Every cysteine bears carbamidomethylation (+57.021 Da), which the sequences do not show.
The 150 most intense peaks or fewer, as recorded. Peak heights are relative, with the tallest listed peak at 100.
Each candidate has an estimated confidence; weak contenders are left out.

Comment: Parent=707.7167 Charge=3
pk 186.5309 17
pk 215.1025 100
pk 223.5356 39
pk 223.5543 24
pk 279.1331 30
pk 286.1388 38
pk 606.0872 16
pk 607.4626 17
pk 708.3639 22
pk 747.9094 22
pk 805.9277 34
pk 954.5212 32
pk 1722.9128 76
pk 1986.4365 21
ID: VDALLDAFFILALDRDSAR (weak)
Observed mass: 2120.128 Da
Ions assigned: 215.1025 = b2 | 1722.9128 = y15 | 286.1388 = b3 | 747.9094 = y13^2

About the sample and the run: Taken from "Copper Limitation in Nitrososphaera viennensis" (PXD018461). The material is from Nitrososphaera viennensis EN76. Sample conditions: strain: EN76; material: cells; treatment: copper limitation (TETA chelator); time: 13 days; extract: TRIzol protein extract. Digestion enzyme: trypsin. Mass spectrometer used: Q Exactive Plus. Where isotope peaks gave a fragment's charge, it was converted to its singly charged m/z.